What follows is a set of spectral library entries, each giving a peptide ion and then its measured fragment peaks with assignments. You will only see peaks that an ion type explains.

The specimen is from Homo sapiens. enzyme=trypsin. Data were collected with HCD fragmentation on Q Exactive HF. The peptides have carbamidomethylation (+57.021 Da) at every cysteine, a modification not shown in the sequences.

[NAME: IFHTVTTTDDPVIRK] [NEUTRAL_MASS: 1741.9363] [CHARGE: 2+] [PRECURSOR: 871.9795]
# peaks
221.103/0.053 "int(HT-H2O)"
239.114/0.187 "int(HT)"
285.134/0.105 "int(FH)"
380.207/0.074 "b3-H2O+"
386.182/0.044 "int(FHT)"
398.218/0.405 "b3+"
481.256/0.150 "b4-H2O+"
499.266/0.188 "b4+"
580.323/0.133 "b5-H2O+"
595.392/0.055 "y5-NH3+"
598.337/0.059 "b5+"
612.419/1.000 "y5+"
681.376/0.049 "b6-H2O+"
727.444/0.176 "y6+"
732.896/0.173 "y13-H2O++"
741.898/0.164 "y13++"
815.433/0.045 "y14++"
842.477/0.047 "y7+"
862.965/0.126 "prec-H2O++"
863.458/0.167 "prec-NH3++"
943.520/0.078 "y8+"
1044.571/0.159 "y9+"
1131.526/0.065 "b10+"
1145.617/0.413 "y10+"
1244.684/0.271 "y11+"
1345.732/0.322 "y12+"
1482.795/0.051 "y13+"
ID confidence: 0.99

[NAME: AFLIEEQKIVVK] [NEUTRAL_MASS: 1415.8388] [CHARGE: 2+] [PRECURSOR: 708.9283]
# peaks
120.081/1.000 "immonium F"
129.102/0.780 "y1-H2O+"
130.086/0.206 "y1-NH3+"
147.113/0.347 "y1+"
191.118/0.578 "a2+"
219.113/0.873 "b2+"
246.182/0.163 "y2+"
332.197/0.433 "b3+"
685.351/0.135 "b6-H2O+"
972.572/0.341 "y8+"
1085.661/0.184 "y9+"
ID confidence: 0.99

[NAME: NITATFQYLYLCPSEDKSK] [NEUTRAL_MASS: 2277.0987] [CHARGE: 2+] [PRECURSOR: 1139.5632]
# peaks
200.139/0.523 "a2+"
228.134/0.413 "b2+"
311.171/0.277 "b3-H2O+"
329.182/0.185 "b3+"
362.238/0.133 "y3+"
382.208/0.190 "b4-H2O+"
429.162/0.144 "int(PSED)"
483.257/0.122 "b5-H2O+"
501.266/0.128 "b5+"
557.256/0.235 "int(PSEDK)"
772.378/0.152 "y7-H2O+"
790.393/1.000 "y7+"
933.395/0.119 "y8-NH3+"
939.465/0.142 "b8+"
950.423/0.747 "y8+"
1063.507/0.426 "y9+"
1226.568/0.612 "y10+"
1339.654/0.352 "y11+"
1502.720/0.403 "y12+"
1630.795/0.218 "y13+"
1777.831/0.201 "y14+"
1878.906/0.168 "y15+"
ID confidence: 0.99